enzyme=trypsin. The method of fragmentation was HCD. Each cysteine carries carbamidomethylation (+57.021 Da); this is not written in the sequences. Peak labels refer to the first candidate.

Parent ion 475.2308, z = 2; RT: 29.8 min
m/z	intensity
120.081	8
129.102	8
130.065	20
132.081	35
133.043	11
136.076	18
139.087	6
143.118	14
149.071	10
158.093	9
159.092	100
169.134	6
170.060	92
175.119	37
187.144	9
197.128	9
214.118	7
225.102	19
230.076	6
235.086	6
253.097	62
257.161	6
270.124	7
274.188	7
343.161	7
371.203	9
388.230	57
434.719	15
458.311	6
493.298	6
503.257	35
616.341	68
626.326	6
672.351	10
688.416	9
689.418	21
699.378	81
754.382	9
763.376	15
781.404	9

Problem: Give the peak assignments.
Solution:
y1: 175.119
y2: 274.188
y3: 388.230
y4: 503.257
y5: 616.341
y6: 763.376
y1-NH3: 158.093
y2-NH3: 257.161
y3-NH3: 371.203
y6-CH4SO: 699.378
b2-CH4SO: 270.124
internal LDN: 343.161
W immonium: 159.092

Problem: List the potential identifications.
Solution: {"WM[+15.9949]LDNVR": "99%"}

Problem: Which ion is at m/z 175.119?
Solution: m/z 175.119 is labelled y1, which refers to the last residue (R), charge 1+.

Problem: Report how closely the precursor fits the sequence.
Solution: The error is -1.8 ppm, given a calculated m/z of 475.2316.

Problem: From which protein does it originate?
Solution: Glycerol kinase 2 (GK2, Q14410), residues 156 to 162.